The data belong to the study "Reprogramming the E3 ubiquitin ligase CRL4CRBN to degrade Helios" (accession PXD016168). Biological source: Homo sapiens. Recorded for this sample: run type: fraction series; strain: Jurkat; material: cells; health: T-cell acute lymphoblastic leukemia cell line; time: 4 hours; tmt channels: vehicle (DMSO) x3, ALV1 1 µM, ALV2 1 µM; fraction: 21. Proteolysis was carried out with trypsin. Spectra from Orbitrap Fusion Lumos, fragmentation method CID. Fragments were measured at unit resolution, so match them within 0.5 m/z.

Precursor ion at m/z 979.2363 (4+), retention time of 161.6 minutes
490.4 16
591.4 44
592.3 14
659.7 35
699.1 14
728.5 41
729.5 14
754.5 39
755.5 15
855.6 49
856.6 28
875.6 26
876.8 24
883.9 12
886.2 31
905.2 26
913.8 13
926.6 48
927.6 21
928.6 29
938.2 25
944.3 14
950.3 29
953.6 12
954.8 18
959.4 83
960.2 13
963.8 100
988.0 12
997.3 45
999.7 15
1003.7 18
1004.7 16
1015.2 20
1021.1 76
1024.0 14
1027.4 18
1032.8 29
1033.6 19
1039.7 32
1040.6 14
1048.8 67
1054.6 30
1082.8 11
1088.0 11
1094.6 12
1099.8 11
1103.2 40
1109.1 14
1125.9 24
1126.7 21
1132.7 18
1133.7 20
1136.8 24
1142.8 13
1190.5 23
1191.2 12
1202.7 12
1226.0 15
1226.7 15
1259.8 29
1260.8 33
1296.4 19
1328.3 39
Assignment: (+229.16)-GLQSIFQEQGM(+15.99)AESVHTWQDHGYLATYTNK(+229.16) [99%]
PTMs: a TMT 6/10/11-plex tag on the N-terminus, oxidation on M11 and a TMT 6/10/11-plex tag on K30
Elemental formula: C168[13C]8H263N43[15N]2O54S
Intensity explained: 44%
Bond coverage: 18 of 29
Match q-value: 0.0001
Source protein: Spermine synthase (SMS, P52788)
Neutral mass: 3912.916 Da
Stretches of unproven order: G1-I5, G10-M11, S14-V15, H16-D20, N29-K30
Fragment annotation: 959.4 = b23 3+ | 855.6 = y5 | 926.6 = y6 | 591.4 = y3 | 728.5 = b5 | 1328.3 = b21 2+ | 754.5 = y4 | 1260.8 = b9 | 1039.7 = y7 | 1032.8 = y15 2+ | 1259.8 = y9 or b20 2+ | 856.6 = y5 isotope | 875.6 = b6 | 1125.9 = y17 2+ | 1190.5 = y18 2+ | 927.6 = y6 isotope | 1003.7 = b7 | 1132.7 = b8 | 490.4 = y2 | 1226.0 = y19 2+ | 755.5 = y4 isotope | 592.3 = y3 isotope | 729.5 = b5 isotope | 699.1 = y10 2+ | 1040.6 = y7 isotope | 1202.7 = y8